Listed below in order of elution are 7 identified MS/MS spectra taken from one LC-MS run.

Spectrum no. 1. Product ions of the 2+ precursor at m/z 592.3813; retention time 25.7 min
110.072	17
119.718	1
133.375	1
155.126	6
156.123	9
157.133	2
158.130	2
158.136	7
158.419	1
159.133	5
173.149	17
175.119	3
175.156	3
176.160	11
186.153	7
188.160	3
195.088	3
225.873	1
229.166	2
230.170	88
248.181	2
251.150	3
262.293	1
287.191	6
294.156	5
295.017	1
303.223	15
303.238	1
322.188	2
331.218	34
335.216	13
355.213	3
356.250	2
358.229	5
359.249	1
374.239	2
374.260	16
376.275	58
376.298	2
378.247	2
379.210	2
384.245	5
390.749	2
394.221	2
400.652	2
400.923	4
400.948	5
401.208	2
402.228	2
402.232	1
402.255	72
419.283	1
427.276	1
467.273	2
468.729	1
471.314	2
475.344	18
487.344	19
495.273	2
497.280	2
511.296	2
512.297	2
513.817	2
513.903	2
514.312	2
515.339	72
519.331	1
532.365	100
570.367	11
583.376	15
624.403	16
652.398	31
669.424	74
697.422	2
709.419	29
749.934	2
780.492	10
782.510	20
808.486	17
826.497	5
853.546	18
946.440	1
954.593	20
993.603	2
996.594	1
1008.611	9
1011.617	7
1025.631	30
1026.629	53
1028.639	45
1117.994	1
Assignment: [TMT6plex]-TALHGVK[TMT6plex]
Match confidence: 99%
Other possibilities: none
Peak labels: 376.275 (y1+) | 475.344 (y2+) | 532.365 (y3+) | 669.424 (y4+) | 335.216 (y4++) | 782.510 (y5+) | 853.546 (y6+) | 427.276 (y6++) | 331.218 (b1+) | 402.255 (b2+) | 515.339 (b3+) | 652.398 (b4+) | 709.419 (b5+) | 355.213 (b5++) | 808.486 (b6+) | 359.249 (y1-NH3+) | 384.245 (b2-H2O+) | 303.223 (a1+) | 374.260 (a2+) | 487.344 (a3+) | 624.403 (a4+) | 780.492 (a6+) | 583.376 (p-H2O++) | 195.088 (internal HG) | 251.150 (internal LH) | 294.156 (internal HGV) | 322.188 (internal ALH) | 379.210 (internal ALHG) | 110.072 (imm. H) | 230.170 (cleaved tag)

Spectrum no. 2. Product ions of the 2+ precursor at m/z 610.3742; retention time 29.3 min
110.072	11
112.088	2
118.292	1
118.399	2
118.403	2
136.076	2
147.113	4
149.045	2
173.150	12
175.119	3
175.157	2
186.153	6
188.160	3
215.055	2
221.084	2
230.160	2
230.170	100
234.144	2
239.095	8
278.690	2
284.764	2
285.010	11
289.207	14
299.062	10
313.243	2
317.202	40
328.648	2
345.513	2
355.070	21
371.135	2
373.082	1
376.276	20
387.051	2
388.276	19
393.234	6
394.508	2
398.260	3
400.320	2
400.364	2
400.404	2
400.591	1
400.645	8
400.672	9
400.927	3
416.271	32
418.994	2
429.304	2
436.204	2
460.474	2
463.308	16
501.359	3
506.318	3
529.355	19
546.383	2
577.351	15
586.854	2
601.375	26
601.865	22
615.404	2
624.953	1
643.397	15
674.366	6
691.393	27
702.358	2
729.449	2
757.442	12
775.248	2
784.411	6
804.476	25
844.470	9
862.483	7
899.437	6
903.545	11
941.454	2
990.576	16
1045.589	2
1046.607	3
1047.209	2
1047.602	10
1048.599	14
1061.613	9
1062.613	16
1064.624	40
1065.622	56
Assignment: [TMT6plex]-SVLNNSK[TMT6plex]
Match confidence: 99%
Other possibilities: none
Peak labels: 376.276 (y1+) | 463.308 (y2+) | 577.351 (y3+) | 691.393 (y4+) | 804.476 (y5+) | 903.545 (y6+) | 317.202 (b1+) | 416.271 (b2+) | 529.355 (b3+) | 643.397 (b4+) | 757.442 (b5+) | 844.470 (b6+) | 674.366 (y4-NH3+) | 398.260 (b2-H2O+) | 289.207 (a1+) | 388.276 (a2+) | 501.359 (a3+) | 615.404 (a4+) | 729.449 (a5+) | 601.375 (p-H2O++) | 601.865 (p-NH3++) | 230.170 (cleaved tag)

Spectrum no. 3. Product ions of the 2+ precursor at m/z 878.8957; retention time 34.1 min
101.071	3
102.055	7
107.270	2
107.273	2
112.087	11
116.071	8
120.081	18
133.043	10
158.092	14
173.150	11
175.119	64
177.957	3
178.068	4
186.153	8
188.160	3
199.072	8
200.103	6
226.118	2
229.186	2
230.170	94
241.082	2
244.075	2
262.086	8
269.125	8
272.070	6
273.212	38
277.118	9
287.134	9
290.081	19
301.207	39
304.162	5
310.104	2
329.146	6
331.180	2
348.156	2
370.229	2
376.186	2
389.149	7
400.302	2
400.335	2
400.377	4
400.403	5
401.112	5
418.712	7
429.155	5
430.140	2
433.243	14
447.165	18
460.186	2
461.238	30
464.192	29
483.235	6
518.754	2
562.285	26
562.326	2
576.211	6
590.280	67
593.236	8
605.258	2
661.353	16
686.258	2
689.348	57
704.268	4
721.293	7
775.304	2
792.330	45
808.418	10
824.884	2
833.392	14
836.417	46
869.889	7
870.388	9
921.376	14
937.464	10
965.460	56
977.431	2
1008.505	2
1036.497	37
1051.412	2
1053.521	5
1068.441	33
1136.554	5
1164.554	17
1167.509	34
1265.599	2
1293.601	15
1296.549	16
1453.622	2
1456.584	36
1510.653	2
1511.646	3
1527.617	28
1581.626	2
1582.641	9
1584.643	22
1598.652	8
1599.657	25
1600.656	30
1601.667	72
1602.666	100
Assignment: [TMT6plex]-AC[Carbamidomethyl]EVFEAQEC[Carbamidomethyl]ER
Match confidence: 99%
Other possibilities: none
Peak labels: 175.119 (y1+) | 304.162 (y2+) | 464.192 (y3+) | 593.236 (y4+) | 721.293 (y5+) | 792.330 (y6+) | 921.376 (y7+) | 1068.441 (y8+) | 1167.509 (y9+) | 1296.549 (y10+) | 1456.584 (y11+) | 301.207 (b1+) | 461.238 (b2+) | 590.280 (b3+) | 689.348 (b4+) | 836.417 (b5+) | 965.460 (b6+) | 1036.497 (b7+) | 1164.554 (b8+) | 1293.601 (b9+) | 1453.622 (b10+) | 158.092 (y1-NH3+) | 287.134 (y2-NH3+) | 447.165 (y3-NH3+) | 576.211 (y4-NH3+) | 704.268 (y5-NH3+) | 775.304 (y6-NH3+) | 1051.412 (y8-NH3+) | 273.212 (a1+) | 433.243 (a2+) | 562.285 (a3+) | 661.353 (a4+) | 808.418 (a5+) | 937.464 (a6+) | 1008.505 (a7+) | 1136.554 (a8+) | 1265.599 (a9+) | 869.889 (p-H2O++) | 870.388 (p-NH3++) | 200.103 (internal AQ) | 262.086 (internal C[Carbamidomethyl]E-CO) | 272.070 (internal C[Carbamidomethyl]E-H2O) | 277.118 (internal FE) | 290.081 (internal C[Carbamidomethyl]E) | 329.146 (internal EAQ) | 348.156 (internal FEA) | 376.186 (internal EVF) | 389.149 (internal C[Carbamidomethyl]EV) | 101.071 (imm. Q) | 102.055 (imm. E) | 112.087 (imm. R-NH3) | 120.081 (imm. F) | 133.043 (imm. C(cam)) | 230.170 (cleaved tag)

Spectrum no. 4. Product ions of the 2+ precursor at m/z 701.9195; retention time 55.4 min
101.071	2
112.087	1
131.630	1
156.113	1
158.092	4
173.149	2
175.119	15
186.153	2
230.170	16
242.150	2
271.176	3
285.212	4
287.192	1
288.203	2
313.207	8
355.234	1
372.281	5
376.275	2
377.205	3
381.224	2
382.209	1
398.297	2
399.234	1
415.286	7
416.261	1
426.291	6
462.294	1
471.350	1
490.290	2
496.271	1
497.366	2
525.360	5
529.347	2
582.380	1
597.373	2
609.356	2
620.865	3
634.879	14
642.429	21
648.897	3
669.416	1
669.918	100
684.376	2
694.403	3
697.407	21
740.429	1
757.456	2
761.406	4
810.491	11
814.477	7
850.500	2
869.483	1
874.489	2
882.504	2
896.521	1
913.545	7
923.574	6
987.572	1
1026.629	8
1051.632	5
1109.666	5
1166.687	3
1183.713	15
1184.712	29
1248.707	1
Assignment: [TMT6plex]-M[Oxidation]LVGDIIQIR
Match confidence: 99%
Other possibilities: none
Peak labels: 175.119 (y1+) | 288.203 (y2+) | 416.261 (y3+) | 529.347 (y4+) | 642.429 (y5+) | 757.456 (y6+) | 814.477 (y7+) | 913.545 (y8+) | 1026.629 (y9+) | 377.205 (b1+) | 490.290 (b2+) | 761.406 (b5+) | 874.489 (b6+) | 987.572 (b7+) | 158.092 (y1-NH3+) | 271.176 (y2-NH3+) | 399.234 (y3-NH3+) | 313.207 (y5-NH3++) | 740.429 (y6-NH3+) | 896.521 (y8-NH3+) | 426.291 (b2-CH4SO+) | 525.360 (b3-CH4SO+) | 582.380 (b4-CH4SO+) | 697.407 (b5-CH4SO+) | 810.491 (b6-CH4SO+) | 923.574 (b7-CH4SO+) | 1051.632 (b8-CH4SO+) | 462.294 (a2+) | 669.918 (p-CH4SO++) | 355.234 (internal IIQ) | 101.071 (imm. Q) | 112.087 (imm. R-NH3) | 230.170 (cleaved tag)

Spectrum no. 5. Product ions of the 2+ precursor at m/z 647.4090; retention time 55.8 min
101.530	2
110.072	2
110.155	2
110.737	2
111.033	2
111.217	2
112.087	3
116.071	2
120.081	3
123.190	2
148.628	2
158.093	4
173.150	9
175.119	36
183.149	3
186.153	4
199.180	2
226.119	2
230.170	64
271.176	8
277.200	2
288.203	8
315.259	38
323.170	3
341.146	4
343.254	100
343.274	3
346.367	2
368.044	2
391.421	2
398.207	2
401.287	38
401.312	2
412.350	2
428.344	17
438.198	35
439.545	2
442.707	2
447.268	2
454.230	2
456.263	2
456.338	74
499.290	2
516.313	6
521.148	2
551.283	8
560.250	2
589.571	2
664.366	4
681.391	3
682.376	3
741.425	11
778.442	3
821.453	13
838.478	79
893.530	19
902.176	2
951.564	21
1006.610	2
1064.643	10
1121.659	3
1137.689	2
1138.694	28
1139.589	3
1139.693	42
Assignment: [TMT6plex]-LIPPQDILR
Match confidence: 99%
Other possibilities: none
Peak labels: 175.119 (y1+) | 288.203 (y2+) | 401.287 (y3+) | 516.313 (y4+) | 741.425 (y6+) | 838.478 (y7+) | 951.564 (y8+) | 343.254 (b1+) | 456.338 (b2+) | 893.530 (b6+) | 1006.610 (b7+) | 158.093 (y1-NH3+) | 271.176 (y2-NH3+) | 499.290 (y4-NH3+) | 821.453 (y7-NH3+) | 315.259 (a1+) | 428.344 (a2+) | 226.119 (internal PQ) | 323.170 (internal PPQ) | 341.146 (internal PQD) | 438.198 (internal PPQD) | 454.230 (internal PQDI) | 551.283 (internal PPQDI) | 664.366 (internal PPQDIL) | 112.087 (imm. R-NH3) | 230.170 (cleaved tag)

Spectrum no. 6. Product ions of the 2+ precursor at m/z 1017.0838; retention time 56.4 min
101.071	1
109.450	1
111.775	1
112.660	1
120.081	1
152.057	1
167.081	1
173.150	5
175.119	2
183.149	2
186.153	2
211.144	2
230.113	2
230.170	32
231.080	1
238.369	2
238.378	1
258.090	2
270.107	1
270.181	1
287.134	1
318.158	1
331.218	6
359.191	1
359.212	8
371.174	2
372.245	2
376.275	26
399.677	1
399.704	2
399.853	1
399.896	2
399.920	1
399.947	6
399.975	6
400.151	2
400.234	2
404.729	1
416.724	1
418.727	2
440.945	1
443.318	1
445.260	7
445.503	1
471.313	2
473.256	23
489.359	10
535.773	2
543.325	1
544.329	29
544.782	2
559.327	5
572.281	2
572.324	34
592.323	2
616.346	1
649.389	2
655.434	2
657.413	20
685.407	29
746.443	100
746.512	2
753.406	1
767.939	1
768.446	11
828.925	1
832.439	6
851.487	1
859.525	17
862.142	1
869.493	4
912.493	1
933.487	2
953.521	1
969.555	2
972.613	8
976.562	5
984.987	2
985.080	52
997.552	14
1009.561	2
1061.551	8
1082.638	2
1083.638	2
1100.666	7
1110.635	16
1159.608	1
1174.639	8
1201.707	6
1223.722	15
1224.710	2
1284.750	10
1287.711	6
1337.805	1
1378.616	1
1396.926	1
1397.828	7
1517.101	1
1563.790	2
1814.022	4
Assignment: [TMT6plex]-ENVIM[Oxidation]TQILPC[Carbamidomethyl]IK[TMT6plex]
Match confidence: 99%
Other possibilities: none
Peak labels: 376.275 (y1+) | 489.359 (y2+) | 649.389 (y3+) | 746.443 (y4+) | 859.525 (y5+) | 972.613 (y6+) | 1100.666 (y7+) | 1201.707 (y8+) | 359.212 (b1+) | 473.256 (b2+) | 572.324 (b3+) | 685.407 (b4+) | 832.439 (b5+) | 933.487 (b6+) | 1061.551 (b7+) | 1174.639 (b8+) | 1287.711 (b9+) | 1083.638 (y7-NH3+) | 1284.750 (y9-CH4SO+) | 1397.828 (y10-CH4SO+) | 768.446 (b5-CH4SO+) | 869.493 (b6-CH4SO+) | 997.552 (b7-CH4SO+) | 1110.635 (b8-CH4SO+) | 1223.722 (b9-CH4SO+) | 331.218 (a1+) | 445.260 (a2+) | 544.329 (a3+) | 657.413 (a4+) | 985.080 (p-CH4SO++) | 183.149 (internal LP-CO) | 211.144 (internal LP) | 230.113 (internal TQ) | 258.090 (internal PC[Carbamidomethyl]) | 371.174 (internal LPC[Carbamidomethyl]) | 101.071 (imm. Q) | 230.170 (cleaved tag)

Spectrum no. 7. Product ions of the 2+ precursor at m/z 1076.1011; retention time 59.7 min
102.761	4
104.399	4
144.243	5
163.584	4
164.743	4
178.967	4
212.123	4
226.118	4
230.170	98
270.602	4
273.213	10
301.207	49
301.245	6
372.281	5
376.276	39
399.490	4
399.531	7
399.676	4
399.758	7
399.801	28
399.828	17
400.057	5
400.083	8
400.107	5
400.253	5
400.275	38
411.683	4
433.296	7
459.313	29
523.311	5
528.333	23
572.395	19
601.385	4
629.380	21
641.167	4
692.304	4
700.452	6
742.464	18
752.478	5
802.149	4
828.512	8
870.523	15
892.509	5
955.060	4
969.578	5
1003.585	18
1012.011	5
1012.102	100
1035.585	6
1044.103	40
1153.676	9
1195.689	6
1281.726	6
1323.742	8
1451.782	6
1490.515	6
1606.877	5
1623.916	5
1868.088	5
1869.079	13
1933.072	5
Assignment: [TMT6plex]-AVQTLQM[Oxidation]ELQQIM[Oxidation]K[TMT6plex]
Match confidence: 99%
Other possibilities: none
Peak labels: 376.276 (y1+) | 523.311 (y2+) | 892.509 (y5+) | 301.207 (b1+) | 400.275 (b2+) | 528.333 (b3+) | 629.380 (b4+) | 742.464 (b5+) | 870.523 (b6+) | 459.313 (y2-CH4SO+) | 572.395 (y3-CH4SO+) | 700.452 (y4-CH4SO+) | 828.512 (y5-CH4SO+) | 1195.689 (b9-CH4SO+) | 1323.742 (b10-CH4SO+) | 273.213 (a1+) | 372.281 (a2+) | 601.385 (a4+) | 1044.103 (p-CH4SO++) | 230.170 (cleaved tag)

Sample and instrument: The sample under study is from Rattus norvegicus. Cleavage enzyme: trypsin. Instrument: Q Exactive; fragmentation: HCD.